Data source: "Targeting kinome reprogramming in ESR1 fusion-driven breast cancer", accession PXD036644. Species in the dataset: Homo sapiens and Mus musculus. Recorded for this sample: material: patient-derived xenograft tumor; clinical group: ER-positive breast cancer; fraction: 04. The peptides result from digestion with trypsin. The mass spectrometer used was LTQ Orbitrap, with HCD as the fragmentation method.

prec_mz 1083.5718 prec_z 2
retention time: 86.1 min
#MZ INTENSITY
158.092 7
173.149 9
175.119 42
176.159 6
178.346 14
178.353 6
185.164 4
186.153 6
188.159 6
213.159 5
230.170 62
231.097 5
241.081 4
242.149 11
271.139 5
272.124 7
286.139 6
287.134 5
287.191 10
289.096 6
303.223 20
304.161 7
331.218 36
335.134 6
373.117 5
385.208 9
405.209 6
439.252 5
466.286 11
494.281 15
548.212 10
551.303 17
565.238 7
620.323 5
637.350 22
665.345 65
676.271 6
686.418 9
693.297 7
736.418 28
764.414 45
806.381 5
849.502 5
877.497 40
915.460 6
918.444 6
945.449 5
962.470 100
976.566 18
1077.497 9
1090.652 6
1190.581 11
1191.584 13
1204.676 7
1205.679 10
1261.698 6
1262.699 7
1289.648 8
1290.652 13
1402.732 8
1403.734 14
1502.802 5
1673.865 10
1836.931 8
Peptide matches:
1) [TMT6plex]-TYGNVLVLDGVIQC[Carbamidomethyl]TER | 99%
PTMs: a TMT 6/10/11-plex tag on the N-terminus and carbamidomethylation on C14
Monoisotopic mass: 2165.1353 Da
Precursor mass error: -2.9 ppm
Explained intensity: 83%
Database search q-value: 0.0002
Order taken from the database: none
What each peak is: 158.092 y1-NH3 | 175.119 y1 | 185.164 internal VL-CO | 213.159 internal VL | 230.170 whole tag | 231.097 internal TE | 242.149 internal IQ | 271.139 internal GNV | 272.124 internal DGV | 286.139 internal LDG | 287.134 y2-NH3 | 289.096 internal QC[Carbamidomethyl] | 303.223 a1 | 304.161 y2 | 331.218 b1 | 335.134 internal YGN | 385.208 internal VLDG | 405.209 y3 | 466.286 a2 | 494.281 b2 | 548.212 y4-NH3 | 551.303 b3 | 565.238 y4 | 637.350 a4 | 665.345 b4 | 676.271 y5-NH3 | 693.297 y5 | 736.418 a5 | 764.414 b5 | 806.381 y6 | 849.502 a6 | 877.497 b6 | 945.449 y8-NH3 | 962.470 y8 | 976.566 b7 | 1077.497 y9 | 1190.581 y10 | 1191.584 y10 isotope | 1204.676 b9 | 1205.679 b9 isotope | 1261.698 b10 | 1262.699 b10 isotope | 1289.648 y11 | 1402.732 y12